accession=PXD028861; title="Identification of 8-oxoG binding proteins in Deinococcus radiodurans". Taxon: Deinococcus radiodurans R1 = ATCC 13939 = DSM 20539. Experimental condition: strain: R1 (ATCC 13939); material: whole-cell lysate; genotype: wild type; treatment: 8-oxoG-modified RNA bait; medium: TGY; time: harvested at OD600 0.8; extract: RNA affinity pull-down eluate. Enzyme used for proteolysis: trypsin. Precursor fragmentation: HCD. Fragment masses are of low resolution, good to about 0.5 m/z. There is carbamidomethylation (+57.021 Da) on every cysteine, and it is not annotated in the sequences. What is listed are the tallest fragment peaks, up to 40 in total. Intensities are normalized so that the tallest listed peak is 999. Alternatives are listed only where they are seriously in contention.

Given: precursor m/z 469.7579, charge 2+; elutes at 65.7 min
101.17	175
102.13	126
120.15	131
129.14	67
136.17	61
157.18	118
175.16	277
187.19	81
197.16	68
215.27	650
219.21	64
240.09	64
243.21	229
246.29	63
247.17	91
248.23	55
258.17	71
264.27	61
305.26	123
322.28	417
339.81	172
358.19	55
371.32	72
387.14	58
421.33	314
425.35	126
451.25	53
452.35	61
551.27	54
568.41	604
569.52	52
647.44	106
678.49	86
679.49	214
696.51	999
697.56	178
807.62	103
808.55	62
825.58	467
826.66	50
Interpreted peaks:
- y1 +R, 175.16
- y2 +F, 322.28
- y3 +V, 421.33
- y4 +F, 568.41
- y5 +Q, 696.51
- y6 +E, 825.58
- b2 +LE, 243.21
- b3 +Q, 371.32
- y1-H2O, 157.18
- y2-NH3, 305.26
- y5-H2O, 678.49
- y5-NH3, 679.49
- a2, 215.27
- imm(F), 120.15
- y4 13C, 569.52
- y5 13C, 697.56
- y6 13C, 826.66
Matches:
- LEQFVFR, 99%
Modified residues: none
Molecular formula: C45H67N11O11
Mass error: -1.0 ppm
Explained intensity: 72%
Order not fixed by the main ion series: none